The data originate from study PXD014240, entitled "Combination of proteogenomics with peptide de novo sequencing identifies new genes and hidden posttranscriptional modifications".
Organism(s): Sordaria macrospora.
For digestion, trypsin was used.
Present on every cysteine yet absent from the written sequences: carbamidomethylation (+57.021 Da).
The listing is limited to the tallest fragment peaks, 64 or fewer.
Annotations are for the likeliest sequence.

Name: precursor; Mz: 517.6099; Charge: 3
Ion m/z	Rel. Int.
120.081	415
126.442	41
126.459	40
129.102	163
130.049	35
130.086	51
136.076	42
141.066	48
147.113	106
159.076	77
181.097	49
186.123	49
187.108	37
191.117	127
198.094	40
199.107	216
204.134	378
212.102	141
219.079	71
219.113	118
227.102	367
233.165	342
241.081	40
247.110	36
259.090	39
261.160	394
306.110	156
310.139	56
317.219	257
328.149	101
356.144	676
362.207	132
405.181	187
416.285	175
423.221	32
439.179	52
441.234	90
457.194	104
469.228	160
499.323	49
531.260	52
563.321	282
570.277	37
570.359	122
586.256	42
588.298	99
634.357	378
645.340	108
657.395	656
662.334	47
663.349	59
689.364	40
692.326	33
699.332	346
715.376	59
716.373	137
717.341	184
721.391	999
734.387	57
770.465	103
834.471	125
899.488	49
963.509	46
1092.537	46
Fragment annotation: 147.113 = y1 +K | 204.134 = y2 +G | 317.219 = y3 +L | 416.285 = y4 +V | 563.321 = y5 +M[Oxidation] | 634.357 = y6 +A | 721.391 = y7 +S | 834.471 = y8 +I | 963.509 = y9 +E | 261.160 = b2 +IF | 362.207 = b3 +T | 588.298 = b5 +PE | 717.341 = b6 +E | 129.102 = y1-H2O | 130.086 = y1-NH3 | 186.123 = y2-H2O | 187.108 = y2-NH3 | 499.323 = y5-CH4SO | 570.359 = y6-CH4SO | 657.395 = y7-CH4SO | 699.332 = b6-H2O | 233.165 = a2 | 141.066 = internal-SA-H2O | 159.076 = internal-SA | 181.097 = internal-TP-H2O | 199.107 = internal-TP | 219.079 = internal-AM[Oxidation] | 219.113 = internal-M[Oxidation]V-CO | 227.102 = internal-PE | 241.081 = internal-EE-H2O | 247.110 = internal-M[Oxidation]V | 259.090 = internal-EE | 306.110 = internal-SAM[Oxidation] | 310.139 = internal-TPE-H2O | 328.149 = internal-TPE | 356.144 = internal-PEE | 405.181 = internal-SAM[Oxidation]V | 457.194 = internal-TPEE | 469.228 = internal-PEEI | 120.081 = immonium F
Matches:
1) IFTPEEISAM[Oxidation]VLGK: 99%
Elemental formula: C70H115N15O22S; Bonds covered: 11 of 13; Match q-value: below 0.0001; Protein: Endoplasmic reticulum chaperone BiP (SMACR_06157, A0A8S8ZYZ2); Protein positions: 149-162; Order taken from the database: I1-F2, P4-E5